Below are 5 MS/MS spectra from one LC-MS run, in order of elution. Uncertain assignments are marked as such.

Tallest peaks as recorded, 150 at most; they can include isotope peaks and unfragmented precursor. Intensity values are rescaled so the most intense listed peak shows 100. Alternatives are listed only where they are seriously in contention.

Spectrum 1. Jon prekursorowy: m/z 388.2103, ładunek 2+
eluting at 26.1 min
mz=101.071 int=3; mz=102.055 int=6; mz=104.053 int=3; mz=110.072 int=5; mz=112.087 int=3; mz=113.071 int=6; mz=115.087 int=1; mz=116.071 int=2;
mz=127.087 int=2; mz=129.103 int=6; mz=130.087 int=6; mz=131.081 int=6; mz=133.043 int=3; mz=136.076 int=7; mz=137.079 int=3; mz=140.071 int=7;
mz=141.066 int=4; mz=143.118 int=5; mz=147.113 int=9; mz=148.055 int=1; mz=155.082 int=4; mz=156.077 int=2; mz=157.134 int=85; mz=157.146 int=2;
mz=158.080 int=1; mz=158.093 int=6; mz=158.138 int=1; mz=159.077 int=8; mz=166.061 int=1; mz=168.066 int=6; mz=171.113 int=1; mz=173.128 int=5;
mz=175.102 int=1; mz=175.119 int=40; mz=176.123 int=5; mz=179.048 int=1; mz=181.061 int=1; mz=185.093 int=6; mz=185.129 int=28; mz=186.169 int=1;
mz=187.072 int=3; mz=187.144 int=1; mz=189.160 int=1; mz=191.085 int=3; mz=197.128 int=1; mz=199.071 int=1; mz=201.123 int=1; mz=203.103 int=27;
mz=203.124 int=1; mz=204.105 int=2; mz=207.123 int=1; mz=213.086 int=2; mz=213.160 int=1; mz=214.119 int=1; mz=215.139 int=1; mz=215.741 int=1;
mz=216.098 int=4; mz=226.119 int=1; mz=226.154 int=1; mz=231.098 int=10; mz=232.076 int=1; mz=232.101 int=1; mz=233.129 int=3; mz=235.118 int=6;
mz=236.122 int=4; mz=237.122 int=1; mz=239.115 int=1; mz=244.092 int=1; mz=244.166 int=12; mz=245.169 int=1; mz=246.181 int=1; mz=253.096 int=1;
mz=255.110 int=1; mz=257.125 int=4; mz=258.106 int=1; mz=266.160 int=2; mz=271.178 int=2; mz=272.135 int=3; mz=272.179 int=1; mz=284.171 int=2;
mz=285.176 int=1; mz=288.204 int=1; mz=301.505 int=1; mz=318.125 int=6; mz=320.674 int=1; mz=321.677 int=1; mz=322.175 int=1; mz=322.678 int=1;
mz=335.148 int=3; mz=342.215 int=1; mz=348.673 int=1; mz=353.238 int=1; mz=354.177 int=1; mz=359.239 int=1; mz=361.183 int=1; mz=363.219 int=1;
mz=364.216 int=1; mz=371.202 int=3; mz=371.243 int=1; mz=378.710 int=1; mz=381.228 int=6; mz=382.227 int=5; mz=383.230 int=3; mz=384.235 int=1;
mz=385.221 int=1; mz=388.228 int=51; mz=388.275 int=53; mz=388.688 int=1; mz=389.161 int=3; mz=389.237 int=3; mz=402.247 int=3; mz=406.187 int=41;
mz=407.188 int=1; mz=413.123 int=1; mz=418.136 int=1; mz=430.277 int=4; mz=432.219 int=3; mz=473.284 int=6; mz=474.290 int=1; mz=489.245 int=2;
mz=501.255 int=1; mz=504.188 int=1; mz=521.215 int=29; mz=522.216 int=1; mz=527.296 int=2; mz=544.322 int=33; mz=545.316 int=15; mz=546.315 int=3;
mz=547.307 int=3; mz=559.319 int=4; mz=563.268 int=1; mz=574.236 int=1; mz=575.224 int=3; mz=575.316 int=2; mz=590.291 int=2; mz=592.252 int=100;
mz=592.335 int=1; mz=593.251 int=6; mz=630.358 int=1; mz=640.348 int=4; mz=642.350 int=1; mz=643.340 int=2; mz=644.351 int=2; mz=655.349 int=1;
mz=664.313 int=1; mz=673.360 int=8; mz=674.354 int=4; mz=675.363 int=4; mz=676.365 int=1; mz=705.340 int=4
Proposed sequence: TEAANLR selected as M+1 (confidence 98%)
PTMs: none
Intensity explained: 19%
Order not shown by the fragments: none
Assigned peaks:
102.055	imm(E)
112.087	imm(R-NH3)
158.093	y1-NH3
175.119	y1
176.123	y1 M+1
203.103	a2
204.105	a2 M+1
213.086	b2-H2O
231.098	b2
232.101	b2 M+1
257.125	int AAN
271.178	y2-NH3
272.179	y2-NH3 M+1
288.204	y2
384.235	y3-H2O
385.221	y3-NH3
402.247	y3
473.284	y4
474.290	y4 M+1
527.296	y5-NH3
544.322	y5
655.349	y6-H2O
673.360	y6

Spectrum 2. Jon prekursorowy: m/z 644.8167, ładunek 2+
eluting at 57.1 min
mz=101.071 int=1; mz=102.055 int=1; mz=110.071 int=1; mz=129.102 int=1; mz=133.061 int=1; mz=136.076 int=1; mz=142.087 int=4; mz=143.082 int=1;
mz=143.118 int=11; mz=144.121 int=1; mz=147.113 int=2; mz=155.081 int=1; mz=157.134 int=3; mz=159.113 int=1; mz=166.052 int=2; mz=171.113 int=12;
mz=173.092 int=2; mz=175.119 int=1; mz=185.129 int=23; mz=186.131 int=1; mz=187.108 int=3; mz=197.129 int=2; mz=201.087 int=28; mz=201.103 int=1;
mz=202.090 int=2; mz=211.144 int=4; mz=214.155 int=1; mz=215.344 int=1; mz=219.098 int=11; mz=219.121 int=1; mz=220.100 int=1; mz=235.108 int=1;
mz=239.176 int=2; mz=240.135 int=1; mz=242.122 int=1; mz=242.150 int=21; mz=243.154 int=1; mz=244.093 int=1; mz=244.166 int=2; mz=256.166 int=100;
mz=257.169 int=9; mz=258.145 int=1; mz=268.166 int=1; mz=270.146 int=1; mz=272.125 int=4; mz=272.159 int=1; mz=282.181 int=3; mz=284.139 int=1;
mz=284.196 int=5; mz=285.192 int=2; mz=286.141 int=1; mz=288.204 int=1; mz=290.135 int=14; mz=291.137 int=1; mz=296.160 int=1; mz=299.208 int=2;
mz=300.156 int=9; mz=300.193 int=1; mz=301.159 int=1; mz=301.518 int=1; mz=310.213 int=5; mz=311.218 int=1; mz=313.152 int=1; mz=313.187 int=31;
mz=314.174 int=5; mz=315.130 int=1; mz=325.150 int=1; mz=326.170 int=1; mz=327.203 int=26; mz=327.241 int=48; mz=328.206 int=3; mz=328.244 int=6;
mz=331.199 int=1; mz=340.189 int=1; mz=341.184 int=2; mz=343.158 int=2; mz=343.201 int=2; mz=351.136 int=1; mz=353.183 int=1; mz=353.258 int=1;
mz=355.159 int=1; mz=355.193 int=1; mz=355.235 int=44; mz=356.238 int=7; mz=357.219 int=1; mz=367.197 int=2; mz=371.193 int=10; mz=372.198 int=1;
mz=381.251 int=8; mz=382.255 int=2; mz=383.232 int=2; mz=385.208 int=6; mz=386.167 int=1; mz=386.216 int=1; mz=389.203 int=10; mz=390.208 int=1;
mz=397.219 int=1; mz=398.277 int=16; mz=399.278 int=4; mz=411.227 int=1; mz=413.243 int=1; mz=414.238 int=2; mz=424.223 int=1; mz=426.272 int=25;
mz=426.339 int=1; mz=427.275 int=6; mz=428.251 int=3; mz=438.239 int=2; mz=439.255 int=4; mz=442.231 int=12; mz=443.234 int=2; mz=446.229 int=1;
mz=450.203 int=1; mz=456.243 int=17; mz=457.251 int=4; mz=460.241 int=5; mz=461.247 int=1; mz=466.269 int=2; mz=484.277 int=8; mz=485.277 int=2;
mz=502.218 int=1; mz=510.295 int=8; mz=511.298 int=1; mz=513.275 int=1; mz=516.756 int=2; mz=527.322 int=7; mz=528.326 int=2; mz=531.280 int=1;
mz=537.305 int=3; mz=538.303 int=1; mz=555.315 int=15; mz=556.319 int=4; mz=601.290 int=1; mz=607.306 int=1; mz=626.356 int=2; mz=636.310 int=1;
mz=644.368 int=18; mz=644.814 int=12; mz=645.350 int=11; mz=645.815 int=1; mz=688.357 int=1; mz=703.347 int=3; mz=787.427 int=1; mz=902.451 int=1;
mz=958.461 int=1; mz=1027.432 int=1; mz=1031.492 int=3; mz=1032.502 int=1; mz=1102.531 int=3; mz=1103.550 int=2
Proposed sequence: K(+58.01)AEDVLEDSPK (confidence 35%)
Assigned peaks:
102.055	imm(E)
129.102	y1-H2O
147.113	y1
159.113	a1
240.135	b2-H2O
244.166	y2
258.145	b2
313.187	y3-H2O
314.174	y3-NH3
331.199	y3
385.208	y7-H2O++
446.229	y4
502.218	b4
601.290	b5
636.310	precursor-NH3++
688.357	y6
787.427	y7
902.451	y8
1031.492	y9
1032.502	y9 M+1
1102.531	y10

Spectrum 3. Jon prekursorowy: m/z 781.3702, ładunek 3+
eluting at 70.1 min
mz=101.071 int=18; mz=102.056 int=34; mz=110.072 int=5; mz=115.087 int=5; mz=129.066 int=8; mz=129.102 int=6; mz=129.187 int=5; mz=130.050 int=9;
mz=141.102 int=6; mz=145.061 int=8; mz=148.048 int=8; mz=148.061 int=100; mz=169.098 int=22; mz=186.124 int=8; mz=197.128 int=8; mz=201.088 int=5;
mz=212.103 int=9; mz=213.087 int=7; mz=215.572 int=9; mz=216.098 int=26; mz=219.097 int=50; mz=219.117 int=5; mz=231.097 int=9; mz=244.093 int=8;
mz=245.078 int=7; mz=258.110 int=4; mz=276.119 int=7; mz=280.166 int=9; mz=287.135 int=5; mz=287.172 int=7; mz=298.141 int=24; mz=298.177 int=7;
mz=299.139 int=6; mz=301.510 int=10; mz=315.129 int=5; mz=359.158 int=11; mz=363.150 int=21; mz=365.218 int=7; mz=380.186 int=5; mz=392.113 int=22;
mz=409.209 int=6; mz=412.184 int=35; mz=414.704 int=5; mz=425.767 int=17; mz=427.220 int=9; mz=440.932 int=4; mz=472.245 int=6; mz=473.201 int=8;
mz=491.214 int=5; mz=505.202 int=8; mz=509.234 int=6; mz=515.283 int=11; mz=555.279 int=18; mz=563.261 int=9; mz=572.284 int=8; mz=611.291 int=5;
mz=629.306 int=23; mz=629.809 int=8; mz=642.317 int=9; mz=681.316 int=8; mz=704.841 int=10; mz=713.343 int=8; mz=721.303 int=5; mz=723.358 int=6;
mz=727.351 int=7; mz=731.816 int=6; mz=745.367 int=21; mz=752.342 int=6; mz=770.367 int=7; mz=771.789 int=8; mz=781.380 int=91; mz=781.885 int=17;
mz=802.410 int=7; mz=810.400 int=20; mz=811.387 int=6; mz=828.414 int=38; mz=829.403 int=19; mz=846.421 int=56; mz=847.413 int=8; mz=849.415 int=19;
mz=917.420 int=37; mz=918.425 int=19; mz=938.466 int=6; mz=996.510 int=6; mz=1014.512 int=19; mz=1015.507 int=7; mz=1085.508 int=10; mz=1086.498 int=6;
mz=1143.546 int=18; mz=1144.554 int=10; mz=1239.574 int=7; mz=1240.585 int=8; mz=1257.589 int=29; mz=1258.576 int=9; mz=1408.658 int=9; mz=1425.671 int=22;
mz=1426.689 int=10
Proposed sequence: ETK(+57.02)VTETPAENPAPVTEQSGAE (confidence 70%)
Assigned peaks:
101.071	imm(Q)
102.056	a1
129.066	int GA
130.050	y1-H2O
141.102	int PA-CO
145.061	int SG
148.061	y1
169.098	int PA
197.128	int PV
201.088	y2-H2O
212.103	int NP
213.087	b2-H2O
216.098	int QS
219.097	y2
231.097	b2
244.093	int EN
258.110	y3-H2O
276.119	y3
280.166	int PVT-H2O
287.172	int TK(+57.02)
298.141	int PAE
298.177	int PVT
315.129	int AEN
359.158	int TEQ
363.150	y4
365.218	int PAPV
412.184	int PAEN
414.704	b7-H2O++
427.220	int PVTE
472.245	b8++
473.201	y5-H2O
491.214	y5
509.234	int PAENP
515.283	b4
555.279	int PVTEQ
572.284	b10++
629.306	b11++
629.809	b11++ M+1
704.841	b13-NH3++
713.343	b13++
721.303	y7
727.351	b6-H2O
745.367	b6
802.410	b15-H2O++
828.414	b7-H2O
829.403	b7-NH3
846.421	b7
917.420	y9
918.425	y9 M+1
996.510	b9-H2O
1014.512	b9
1015.507	b9 M+1
1085.508	y11
1143.546	b10
1144.554	b10 M+1
1239.574	b11-H2O
1240.585	b11-NH3
1257.589	b11
1408.658	b13-NH3
1425.671	b13

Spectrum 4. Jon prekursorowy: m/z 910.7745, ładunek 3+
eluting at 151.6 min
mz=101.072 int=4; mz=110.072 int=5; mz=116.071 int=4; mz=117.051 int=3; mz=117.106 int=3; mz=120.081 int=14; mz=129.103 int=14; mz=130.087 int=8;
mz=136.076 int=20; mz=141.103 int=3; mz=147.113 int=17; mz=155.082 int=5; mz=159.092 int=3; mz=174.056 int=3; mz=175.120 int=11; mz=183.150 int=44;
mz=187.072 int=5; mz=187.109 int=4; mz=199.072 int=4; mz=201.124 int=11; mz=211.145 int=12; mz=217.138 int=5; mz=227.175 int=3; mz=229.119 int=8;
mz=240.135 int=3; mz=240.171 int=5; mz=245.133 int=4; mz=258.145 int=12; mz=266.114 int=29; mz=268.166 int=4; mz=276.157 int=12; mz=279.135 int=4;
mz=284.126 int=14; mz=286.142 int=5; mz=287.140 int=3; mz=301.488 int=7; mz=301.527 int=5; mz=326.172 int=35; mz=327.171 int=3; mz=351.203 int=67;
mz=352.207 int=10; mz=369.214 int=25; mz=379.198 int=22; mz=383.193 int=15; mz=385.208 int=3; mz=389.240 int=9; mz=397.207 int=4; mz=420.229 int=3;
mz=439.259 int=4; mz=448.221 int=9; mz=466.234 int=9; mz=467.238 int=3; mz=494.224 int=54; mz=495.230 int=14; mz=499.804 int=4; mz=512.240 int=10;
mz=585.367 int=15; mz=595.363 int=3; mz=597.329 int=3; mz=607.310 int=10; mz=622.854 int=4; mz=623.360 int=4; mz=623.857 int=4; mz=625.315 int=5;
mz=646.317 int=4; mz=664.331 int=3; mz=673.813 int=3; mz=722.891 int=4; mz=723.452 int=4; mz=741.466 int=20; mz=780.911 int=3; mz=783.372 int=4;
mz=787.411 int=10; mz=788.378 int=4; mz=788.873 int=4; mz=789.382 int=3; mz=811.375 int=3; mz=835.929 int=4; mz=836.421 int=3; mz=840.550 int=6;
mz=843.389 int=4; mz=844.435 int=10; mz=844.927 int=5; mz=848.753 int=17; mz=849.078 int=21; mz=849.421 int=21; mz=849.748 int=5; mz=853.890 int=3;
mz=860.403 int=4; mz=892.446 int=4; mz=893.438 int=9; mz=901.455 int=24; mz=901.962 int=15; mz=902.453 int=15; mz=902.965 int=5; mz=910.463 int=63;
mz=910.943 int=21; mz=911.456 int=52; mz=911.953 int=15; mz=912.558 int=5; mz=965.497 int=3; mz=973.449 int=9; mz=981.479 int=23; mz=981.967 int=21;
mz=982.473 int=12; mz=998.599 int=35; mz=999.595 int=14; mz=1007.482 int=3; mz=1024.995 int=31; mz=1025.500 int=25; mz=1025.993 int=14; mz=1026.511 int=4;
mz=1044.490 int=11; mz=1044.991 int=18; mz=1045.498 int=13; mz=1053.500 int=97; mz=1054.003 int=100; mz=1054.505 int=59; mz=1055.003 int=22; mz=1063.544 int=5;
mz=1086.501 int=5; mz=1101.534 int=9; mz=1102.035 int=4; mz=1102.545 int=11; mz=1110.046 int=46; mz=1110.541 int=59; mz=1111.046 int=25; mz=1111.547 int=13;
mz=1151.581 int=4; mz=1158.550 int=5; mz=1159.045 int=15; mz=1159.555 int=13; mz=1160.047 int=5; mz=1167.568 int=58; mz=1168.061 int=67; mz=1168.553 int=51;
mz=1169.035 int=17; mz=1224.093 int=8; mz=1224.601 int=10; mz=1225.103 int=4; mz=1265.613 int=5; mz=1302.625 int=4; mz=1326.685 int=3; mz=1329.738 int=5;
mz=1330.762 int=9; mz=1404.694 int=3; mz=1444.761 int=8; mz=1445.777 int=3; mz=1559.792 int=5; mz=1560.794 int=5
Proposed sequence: EGPIDLGSC(+57.02)NQDDW(+31.99)ISAVRPVIEK (confidence 85%)
PTMs: carbamidomethylation on C9 and dioxidation on W14
Mass error: +1.8 ppm
Intensity explained: 69%
Order not shown by the fragments: E1-G2, W14-I15, S16-V18, P20-V21
Assigned peaks:
101.072	imm(Q)
129.103	y1-H2O
130.087	y1-NH3
147.113	y1
155.082	int GP
159.092	imm(W)
183.150	int PI-CO
187.072	b2
201.124	int IS
211.145	int PI
229.119	int ID
258.145	y2-H2O
266.114	b3-H2O
268.166	int GPI
276.157	y2
284.126	b3
286.142	int DLG
326.172	int PID
369.214	a4
379.198	b4-H2O
383.193	int GPID
389.240	y3
397.207	b4
439.259	int PIDL
494.224	b5-H2O
495.230	b5-H2O M+1
499.804	y9++
512.240	b5
585.367	y5
597.329	a6
607.310	b6-H2O
625.315	b6
664.331	b7-H2O
722.891	y12++
723.452	y6-H2O
741.466	y6
835.929	y14-NH3++
844.435	y14++
848.753	y22+++
892.446	y15-H2O++
901.455	y15++
901.962	y15++ M+1
981.479	y16++
998.599	y9
999.595	y9 M+1
1024.995	y17++
1025.500	y17++ M+1
1025.993	y17++ M+2
1044.490	y18-H2O++
1044.991	y18-NH3++
1045.498	y18-NH3++ M+1
1053.500	y18++
1054.003	y18++ M+1
1054.505	y18++ M+2
1055.003	y18++ M+3
1101.534	y19-NH3++
1102.035	y19-NH3++ M+1
1110.046	y19++
1110.541	y19++ M+1
1111.046	y19++ M+2
1111.547	y19++ M+3
1158.550	y20-H2O++
1159.045	y20-NH3++
1159.555	y20-NH3++ M+1
1160.047	y20-NH3++ M+2
1167.568	y20++
1168.061	y20++ M+1
1168.553	y20++ M+2
1224.093	y21++
1224.601	y21++ M+1
1225.103	y21++ M+2
1329.738	y11
1444.761	y12
1445.777	y12 M+1
1559.792	y13
1560.794	y13 M+1

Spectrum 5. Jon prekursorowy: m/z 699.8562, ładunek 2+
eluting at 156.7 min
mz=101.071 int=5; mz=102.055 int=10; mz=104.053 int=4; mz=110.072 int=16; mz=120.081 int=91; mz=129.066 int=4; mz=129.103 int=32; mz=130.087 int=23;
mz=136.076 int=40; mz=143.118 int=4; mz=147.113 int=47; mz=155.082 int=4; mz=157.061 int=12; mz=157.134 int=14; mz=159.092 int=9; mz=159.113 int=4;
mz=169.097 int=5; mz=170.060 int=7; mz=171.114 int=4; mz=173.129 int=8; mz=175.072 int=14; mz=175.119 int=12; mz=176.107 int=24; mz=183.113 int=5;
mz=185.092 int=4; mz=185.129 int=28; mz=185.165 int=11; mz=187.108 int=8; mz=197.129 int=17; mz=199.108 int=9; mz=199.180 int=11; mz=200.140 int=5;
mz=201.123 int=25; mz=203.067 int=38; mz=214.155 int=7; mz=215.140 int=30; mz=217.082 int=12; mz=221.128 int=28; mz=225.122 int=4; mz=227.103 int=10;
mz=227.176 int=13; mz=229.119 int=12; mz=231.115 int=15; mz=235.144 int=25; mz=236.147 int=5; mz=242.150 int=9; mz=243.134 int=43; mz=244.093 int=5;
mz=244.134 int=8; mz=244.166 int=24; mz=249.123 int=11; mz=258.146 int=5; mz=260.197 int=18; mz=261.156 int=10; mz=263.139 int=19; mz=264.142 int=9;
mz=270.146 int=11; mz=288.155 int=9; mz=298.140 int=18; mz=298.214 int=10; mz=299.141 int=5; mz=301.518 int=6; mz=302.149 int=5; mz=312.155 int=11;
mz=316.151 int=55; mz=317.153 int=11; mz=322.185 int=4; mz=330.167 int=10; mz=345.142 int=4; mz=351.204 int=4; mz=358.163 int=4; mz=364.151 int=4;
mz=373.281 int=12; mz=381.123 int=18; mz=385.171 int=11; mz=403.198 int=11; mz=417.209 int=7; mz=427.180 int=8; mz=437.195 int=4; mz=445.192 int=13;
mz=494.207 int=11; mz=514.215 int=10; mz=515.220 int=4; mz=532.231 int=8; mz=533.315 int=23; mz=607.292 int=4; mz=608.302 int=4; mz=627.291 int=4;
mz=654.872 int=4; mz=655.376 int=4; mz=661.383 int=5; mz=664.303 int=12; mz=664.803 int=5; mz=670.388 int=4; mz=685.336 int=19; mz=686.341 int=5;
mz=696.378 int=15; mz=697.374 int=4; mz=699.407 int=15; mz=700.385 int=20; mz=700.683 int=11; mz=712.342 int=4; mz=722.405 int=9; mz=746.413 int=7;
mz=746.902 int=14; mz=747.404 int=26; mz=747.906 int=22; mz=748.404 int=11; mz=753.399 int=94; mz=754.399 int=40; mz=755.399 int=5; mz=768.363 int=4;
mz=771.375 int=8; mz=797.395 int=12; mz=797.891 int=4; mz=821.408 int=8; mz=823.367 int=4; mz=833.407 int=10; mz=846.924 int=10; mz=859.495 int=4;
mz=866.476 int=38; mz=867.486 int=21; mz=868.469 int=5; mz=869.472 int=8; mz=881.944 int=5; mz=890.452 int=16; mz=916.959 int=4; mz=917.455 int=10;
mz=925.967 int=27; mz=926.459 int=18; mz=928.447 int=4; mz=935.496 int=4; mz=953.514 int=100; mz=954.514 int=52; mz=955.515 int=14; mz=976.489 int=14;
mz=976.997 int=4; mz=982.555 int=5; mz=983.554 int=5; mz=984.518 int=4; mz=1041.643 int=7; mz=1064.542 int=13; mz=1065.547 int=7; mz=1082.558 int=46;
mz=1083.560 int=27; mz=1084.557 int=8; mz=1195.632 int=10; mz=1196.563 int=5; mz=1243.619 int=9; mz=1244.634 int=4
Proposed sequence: SDLESLGYC(+57.02)LLK selected as M+1 (confidence 99%)
PTMs: carbamidomethylation on C9
Intensity explained: 45%
Order not shown by the fragments: S1-D2
Assigned peaks:
102.055	imm(E)
129.103	y1-H2O
130.087	y1-NH3
136.076	imm(Y)
147.113	y1
175.072	a2
203.067	b2
258.146	int SLG
260.197	y2
288.155	a3
298.140	b3-H2O
299.141	b3-H2O M+1
312.155	int LES-H2O
316.151	b3
317.153	b3 M+1
330.167	int LES
358.163	int DLE
373.281	y3
381.123	int GYC(+57.02)
427.180	b4-H2O
445.192	b4
494.207	int LGYC(+57.02)
514.215	b5-H2O
515.220	b5-H2O M+1
532.231	b5
533.315	y4
696.378	y5
753.399	y6
754.399	y6 M+1
755.399	y6 M+2
866.476	y7
867.486	y7 M+1
935.496	y8-H2O
953.514	y8
954.514	y8 M+1
955.515	y8 M+2
1064.542	y9-H2O
1065.547	y9-H2O M+1
1082.558	y9
1083.560	y9 M+1
1084.557	y9 M+2
1195.632	y10

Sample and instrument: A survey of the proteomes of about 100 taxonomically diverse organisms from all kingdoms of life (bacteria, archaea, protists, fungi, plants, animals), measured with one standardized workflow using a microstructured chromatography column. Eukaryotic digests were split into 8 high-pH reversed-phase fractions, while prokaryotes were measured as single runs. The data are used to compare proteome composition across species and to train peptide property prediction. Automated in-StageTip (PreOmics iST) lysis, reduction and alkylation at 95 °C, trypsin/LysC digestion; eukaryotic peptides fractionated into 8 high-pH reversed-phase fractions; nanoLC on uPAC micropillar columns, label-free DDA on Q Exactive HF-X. Conditions of this sample: organism: Gallus gallus; fraction: high-pH fraction 7. Digestion: trypsin. Fragmentation technique: HCD.